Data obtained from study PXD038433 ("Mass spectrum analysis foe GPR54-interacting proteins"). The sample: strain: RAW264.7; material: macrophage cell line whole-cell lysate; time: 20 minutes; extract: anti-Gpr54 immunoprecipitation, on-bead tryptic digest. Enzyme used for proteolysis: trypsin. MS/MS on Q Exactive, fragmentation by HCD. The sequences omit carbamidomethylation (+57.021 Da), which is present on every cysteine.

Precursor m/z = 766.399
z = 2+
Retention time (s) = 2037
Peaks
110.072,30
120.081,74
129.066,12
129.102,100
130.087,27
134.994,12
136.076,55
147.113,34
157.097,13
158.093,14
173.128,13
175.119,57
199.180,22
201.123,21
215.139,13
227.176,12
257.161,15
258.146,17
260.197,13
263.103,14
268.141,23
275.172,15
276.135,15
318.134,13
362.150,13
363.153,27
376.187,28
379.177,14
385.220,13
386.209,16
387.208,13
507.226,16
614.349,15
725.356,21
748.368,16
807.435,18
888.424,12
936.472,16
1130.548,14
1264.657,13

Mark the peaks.
y1 +R	175.119
y6	807.435
y7 +E	936.472
y10 +QSL	1264.657
b2 +[-17.0265]-QR	268.141
b6	725.356
b7 +Y	888.424
b9 +LE	1130.548
y1-NH3	158.093
y2-NH3	257.161
y3-NH3	385.220
b3-NH3	379.177
imm(Y)	136.076

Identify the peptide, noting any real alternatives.
[-17.0265]-QRQSLEYLEQVR [0.99]

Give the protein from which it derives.
GTP-binding protein 4 (Gtpbp4, Q99ME9), residues 144 to 155.

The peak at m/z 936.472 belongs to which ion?
m/z 936.472, ion y7, the last 7 residues (EYLEQVR), charge 1+.

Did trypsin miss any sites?
missed=1; after R2.